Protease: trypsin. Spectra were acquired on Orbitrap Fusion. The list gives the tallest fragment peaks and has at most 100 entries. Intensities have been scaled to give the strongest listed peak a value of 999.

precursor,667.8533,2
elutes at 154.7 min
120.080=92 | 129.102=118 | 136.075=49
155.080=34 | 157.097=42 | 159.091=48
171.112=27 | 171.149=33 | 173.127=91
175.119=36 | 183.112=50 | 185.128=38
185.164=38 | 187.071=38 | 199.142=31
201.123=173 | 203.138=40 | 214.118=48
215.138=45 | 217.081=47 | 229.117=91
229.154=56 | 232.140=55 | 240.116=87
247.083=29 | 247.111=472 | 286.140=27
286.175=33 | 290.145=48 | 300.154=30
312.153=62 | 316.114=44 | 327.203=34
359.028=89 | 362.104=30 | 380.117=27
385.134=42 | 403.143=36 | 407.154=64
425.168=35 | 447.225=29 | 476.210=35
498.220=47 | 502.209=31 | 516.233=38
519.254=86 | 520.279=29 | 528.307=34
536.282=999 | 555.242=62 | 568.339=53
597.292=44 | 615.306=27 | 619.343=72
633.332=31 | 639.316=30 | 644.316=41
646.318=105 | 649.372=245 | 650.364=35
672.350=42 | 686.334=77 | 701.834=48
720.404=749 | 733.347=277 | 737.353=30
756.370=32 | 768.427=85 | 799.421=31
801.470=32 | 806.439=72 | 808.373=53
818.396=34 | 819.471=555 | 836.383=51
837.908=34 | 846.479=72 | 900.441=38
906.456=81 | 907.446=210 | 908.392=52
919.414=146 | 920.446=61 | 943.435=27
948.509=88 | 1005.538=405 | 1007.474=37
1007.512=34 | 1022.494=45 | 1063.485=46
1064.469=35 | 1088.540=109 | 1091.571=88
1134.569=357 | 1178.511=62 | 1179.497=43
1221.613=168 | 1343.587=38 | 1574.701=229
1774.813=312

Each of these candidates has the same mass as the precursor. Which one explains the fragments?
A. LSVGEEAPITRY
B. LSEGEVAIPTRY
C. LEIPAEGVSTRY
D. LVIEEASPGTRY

B - LSEGEVAIPTRY. Count of matched b and y ions: 7 for A, 13 for B, 1 for C and 1 for D.

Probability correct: 0.99
Peak labels: 136.075 -> immonium Y | 171.112 -> int(VA) | 173.127 -> a2 | 183.112 -> b2-H2O | 185.128 -> int(AI) | 187.071 -> int(EG) | 201.123 -> b2 | 217.081 -> int(SE) | 229.117 -> int(EV) | 286.140 -> int(GEV) | 300.154 -> int(EVA) | 312.153 -> b3-H2O | 316.114 -> int(EGE) | 403.143 -> int(SEGE) | 498.220 -> b5-H2O | 516.233 -> b5 | 519.254 -> y4-NH3 | 536.282 -> y4 | 597.292 -> b6-H2O | 615.306 -> b6 | 649.372 -> y5 | 686.334 -> b7 | 720.404 -> y6 | 799.421 -> b8 | 801.470 -> y7-H2O | 819.471 -> y7 | 948.509 -> y8 | 1005.538 -> y9 | 1134.569 -> y10 | 1221.613 -> y11